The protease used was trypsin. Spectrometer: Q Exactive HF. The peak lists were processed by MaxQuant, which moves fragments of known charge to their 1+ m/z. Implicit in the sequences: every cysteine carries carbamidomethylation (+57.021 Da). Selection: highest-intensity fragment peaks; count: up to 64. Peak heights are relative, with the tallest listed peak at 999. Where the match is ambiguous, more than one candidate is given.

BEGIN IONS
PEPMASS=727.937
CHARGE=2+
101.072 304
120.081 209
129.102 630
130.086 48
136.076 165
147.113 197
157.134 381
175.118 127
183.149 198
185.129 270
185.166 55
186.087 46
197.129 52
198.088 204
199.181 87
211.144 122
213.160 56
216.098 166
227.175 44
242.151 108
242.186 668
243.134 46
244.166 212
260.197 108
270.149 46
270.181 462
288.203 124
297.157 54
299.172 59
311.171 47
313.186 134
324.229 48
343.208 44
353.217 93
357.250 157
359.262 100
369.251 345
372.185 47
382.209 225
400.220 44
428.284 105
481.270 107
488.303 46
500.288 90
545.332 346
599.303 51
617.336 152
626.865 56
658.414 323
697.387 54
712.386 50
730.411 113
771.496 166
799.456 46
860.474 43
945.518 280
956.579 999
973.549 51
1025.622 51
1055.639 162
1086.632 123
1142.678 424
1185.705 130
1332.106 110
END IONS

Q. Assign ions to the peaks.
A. 147.113 = y1, 260.197 = y2, 359.262 = y3, 488.303 = y4, 545.332 = y5, 658.414 = y6, 771.496 = y7, 956.579 = y9, 1055.639 = y10, 1142.678 = y11, 185.129 = b2, 313.186 = b3, 400.220 = b4, 129.102 = y1-18, 130.086 = y1-17, 242.186 = y2-18, 626.865 = y12-18^2, 382.209 = b4-18, 481.270 = b5-18, 157.134 = a2, 299.172 = internal GQI, 372.185 = internal QSVG, 101.072 = imm Q

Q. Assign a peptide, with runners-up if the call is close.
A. ALQSVGQIIGEVLK
Confidence: highly likely

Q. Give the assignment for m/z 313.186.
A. What appears at m/z 313.186 is b3, namely the first 3 residues (ALQ), charge 1+.

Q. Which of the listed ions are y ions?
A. y1, y2, y3, y4, y5, y6, y7, y9, y10 and y11.

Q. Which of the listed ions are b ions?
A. b2, b3 and b4.